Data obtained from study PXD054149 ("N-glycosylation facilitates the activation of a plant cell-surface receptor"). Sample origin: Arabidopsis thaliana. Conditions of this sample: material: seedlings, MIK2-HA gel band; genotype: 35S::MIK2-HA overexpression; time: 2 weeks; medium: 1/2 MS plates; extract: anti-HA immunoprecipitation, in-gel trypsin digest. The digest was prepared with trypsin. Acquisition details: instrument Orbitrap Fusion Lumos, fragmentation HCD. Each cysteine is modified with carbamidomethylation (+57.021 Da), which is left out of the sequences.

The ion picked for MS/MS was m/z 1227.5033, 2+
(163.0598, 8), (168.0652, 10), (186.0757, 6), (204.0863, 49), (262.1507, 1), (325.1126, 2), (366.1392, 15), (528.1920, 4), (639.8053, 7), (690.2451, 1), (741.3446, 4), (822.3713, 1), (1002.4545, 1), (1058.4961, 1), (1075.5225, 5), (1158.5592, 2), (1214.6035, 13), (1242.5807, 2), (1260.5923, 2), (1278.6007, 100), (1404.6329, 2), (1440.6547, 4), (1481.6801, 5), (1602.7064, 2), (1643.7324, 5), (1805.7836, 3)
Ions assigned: no assignments
Top hit: not identified